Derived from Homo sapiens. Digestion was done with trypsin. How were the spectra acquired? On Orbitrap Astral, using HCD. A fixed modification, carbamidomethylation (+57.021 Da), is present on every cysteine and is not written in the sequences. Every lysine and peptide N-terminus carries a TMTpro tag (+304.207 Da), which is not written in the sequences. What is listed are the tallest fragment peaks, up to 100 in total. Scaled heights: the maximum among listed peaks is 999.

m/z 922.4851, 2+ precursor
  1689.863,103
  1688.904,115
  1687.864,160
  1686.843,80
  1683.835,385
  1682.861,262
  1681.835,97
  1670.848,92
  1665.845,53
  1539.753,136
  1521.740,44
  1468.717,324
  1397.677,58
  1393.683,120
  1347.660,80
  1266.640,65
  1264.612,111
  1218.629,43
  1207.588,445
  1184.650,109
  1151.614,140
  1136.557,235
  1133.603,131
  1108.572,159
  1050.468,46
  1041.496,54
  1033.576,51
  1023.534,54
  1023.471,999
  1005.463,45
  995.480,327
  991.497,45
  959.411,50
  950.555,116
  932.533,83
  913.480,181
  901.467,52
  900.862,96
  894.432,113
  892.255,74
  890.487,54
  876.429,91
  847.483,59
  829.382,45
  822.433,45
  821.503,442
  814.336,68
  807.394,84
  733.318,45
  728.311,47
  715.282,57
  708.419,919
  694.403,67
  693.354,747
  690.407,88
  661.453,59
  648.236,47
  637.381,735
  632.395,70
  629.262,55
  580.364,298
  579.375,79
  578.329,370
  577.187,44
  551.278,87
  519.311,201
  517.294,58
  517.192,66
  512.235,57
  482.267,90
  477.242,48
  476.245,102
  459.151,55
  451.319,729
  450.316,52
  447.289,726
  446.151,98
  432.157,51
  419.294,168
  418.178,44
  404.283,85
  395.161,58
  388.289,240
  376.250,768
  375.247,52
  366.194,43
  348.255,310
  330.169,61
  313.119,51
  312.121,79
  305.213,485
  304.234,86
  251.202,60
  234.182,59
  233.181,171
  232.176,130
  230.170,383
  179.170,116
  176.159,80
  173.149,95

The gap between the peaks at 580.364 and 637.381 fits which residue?
Gap 57.017: glycine (G), residue mass 57.021.

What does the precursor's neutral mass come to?
By the relation M = (m/z − 1.00728) × 2, M is 1842.956 Da.

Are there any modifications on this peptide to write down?
No modification to report.

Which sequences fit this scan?
AAMDNSEIAGEK [confident]

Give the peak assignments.
  451.319 y1
  580.364 y2
  637.381 y3
  708.419 y4
  821.503 y5
  950.555 y6
  1151.614 y8
  1266.640 y9
  1397.677 y10
  1468.717 y11
  376.250 b1
  447.289 b2
  578.329 b3
  693.354 b4
  807.394 b5
  894.432 b6
  1023.471 b7
  1136.557 b8
  1207.588 b9
  1264.612 b10
  690.407 y4-H2O
  932.533 y6-H2O
  1133.603 y8-H2O
  876.429 b6-H2O
  1005.463 b7-H2O
  348.255 a1
  419.294 a2
  995.480 a7
  913.480 precursor-H2O^2+
  432.157 int. AMDN
  446.151 int. DNSE
  305.213 cleaved tag

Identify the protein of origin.
MICOS complex subunit MIC60 (IMMT, Q16891), residues 258 to 269.